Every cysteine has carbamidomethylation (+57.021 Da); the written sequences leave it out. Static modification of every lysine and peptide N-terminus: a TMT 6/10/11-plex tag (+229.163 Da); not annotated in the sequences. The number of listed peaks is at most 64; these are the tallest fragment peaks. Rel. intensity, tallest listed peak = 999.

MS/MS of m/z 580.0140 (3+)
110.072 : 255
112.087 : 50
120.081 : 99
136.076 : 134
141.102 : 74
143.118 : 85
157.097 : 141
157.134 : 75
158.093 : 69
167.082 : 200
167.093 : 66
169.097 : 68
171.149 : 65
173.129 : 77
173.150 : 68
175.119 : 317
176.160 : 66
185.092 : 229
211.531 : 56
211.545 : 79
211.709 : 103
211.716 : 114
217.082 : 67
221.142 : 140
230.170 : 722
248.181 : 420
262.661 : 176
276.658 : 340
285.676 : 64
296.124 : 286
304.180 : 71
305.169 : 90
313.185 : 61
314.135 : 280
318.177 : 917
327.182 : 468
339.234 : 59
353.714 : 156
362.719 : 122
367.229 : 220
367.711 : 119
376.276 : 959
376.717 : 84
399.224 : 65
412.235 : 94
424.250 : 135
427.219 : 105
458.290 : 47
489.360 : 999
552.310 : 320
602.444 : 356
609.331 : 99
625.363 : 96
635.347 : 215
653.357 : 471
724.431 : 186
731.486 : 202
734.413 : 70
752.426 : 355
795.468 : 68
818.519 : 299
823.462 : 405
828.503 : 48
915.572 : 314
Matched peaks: [(376.276, "y1"), (489.360, "y2"), (602.444, "y3"), (731.486, "y4"), (818.519, "y5"), (915.572, "y6"), (458.290, "y6 2+"), (367.229, "b1"), (424.250, "b2"), (552.310, "b3"), (276.658, "b3 2+"), (653.357, "b4"), (327.182, "b4 2+"), (752.426, "b5"), (376.717, "b5 2+"), (823.462, "b6"), (412.235, "b6 2+"), (635.347, "b4-H2O"), (318.177, "b4-H2O 2+"), (734.413, "b5-H2O"), (367.711, "b5-H2O 2+"), (339.234, "a1"), (625.363, "a4"), (724.431, "a5"), (795.468, "a6"), (141.102, "int AP-CO"), (157.097, "int PS-CO"), (167.082, "int PS-H2O"), (169.097, "int AP"), (185.092, "int PS"), (217.082, "int SE"), (296.124, "int PSE-H2O"), (314.135, "int PSE"), (427.219, "int PSEI"), (110.072, "immonium H"), (230.170, "tag ion")]
Shortlist:
1. HGQTVAPSEILK, probability 0.99
Molecular formula: C72[13C]8H134N18[15N]2O22
Calculated monoisotopic mass: 1737.0191 Da
Mass error: +0.6 ppm
Intensity explained: 77%
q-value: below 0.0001
From protein: DNA-binding dual master transcriptional regulator RpaA (rpaA, Q31S42)
Residues: 174-185
Neutral mass: 1737.020 Da

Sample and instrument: The biological material was derived from Synechococcus elongatus PCC 7942 = FACHB-805. Digestion of the proteins employed trypsin. The instrument was Q Exactive HF.